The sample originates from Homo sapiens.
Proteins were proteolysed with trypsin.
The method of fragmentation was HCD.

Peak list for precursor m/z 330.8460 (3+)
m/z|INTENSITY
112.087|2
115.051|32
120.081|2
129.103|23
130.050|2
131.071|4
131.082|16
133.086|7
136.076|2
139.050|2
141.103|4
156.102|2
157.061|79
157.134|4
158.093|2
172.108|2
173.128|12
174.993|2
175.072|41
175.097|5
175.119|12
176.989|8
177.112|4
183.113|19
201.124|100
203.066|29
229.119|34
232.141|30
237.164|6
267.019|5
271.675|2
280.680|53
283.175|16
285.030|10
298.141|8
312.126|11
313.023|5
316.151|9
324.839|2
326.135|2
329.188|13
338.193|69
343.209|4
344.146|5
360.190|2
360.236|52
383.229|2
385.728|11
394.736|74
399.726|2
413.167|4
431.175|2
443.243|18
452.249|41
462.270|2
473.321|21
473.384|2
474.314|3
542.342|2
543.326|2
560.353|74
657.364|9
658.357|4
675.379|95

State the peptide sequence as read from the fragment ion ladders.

Precursor m/z 330.8460, charge 3+, neutral mass 989.516 Da.

From a start of water plus a proton (19.018), the y ions read from the C-terminal end:
y1 175.119: +156.101 = R
y2 232.141: +57.022 = G
y3 360.236: +128.095 = K
y4 473.321: +113.085 = L/I
y5 560.353: +87.032 = S
y6 675.379: +115.026 = D
Interval from the last y ion to the full peptide (MH+): 315.14 = an unassigned stretch

Stepping through the b ions from the N-terminus, beginning from a proton (1.007):
b2 203.066: +202.059 = a gap consistent with A + M, or D + S
b3 316.151: +113.085 = L/I
b4 431.175: +115.024 = D

Together the steps give [gap 202.059]LDSLKGR, with each open stretch written as its mass. Leu and Ile weigh the same, so both are written L.

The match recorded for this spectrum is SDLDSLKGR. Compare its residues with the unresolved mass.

The gap of 202.059 is SD, calculated 202.059.
Peptide mass: 989.514 Da (calculated).

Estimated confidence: almost certain
Fragment matches:
| m/z | ion |
|---|---|
| 112.09 | imm. R-NH3 |
| 158.09 | y1-NH3 |
| 172.11 | y3-NH3++ |
| 173.13 | internal SL-CO |
| 175.07 | a2 |
| 175.12 | y1 |
| 183.11 | internal SL-H2O |
| 201.12 | internal SL |
| 203.07 | b2 |
| 229.12 | internal DL |
| 232.14 | y2 |
| 237.16 | y4++ |
| 271.68 | y5-H2O++ |
| 280.68 | y5++ |
| 298.14 | b3-H2O |
| 316.15 | b3 |
| 324.84 | parent-H2O+++ |
| 329.19 | y6-H2O++ |
| 338.19 | y6++ |
| 343.21 | y3-NH3 |
| 344.15 | internal DLD |
| 360.24 | y3 |
| 385.73 | y7-H2O++ |
| 394.74 | y7++ |
| 413.17 | b4-H2O |
| 431.18 | b4 |
| 443.24 | y8-H2O++ |
| 452.25 | y8++ |
| 473.32 | y4 |
| 542.34 | y5-H2O |
| 543.33 | y5-NH3 |
| 560.35 | y5 |
| 657.36 | y6-H2O |
| 658.36 | y6-NH3 |
| 675.38 | y6 |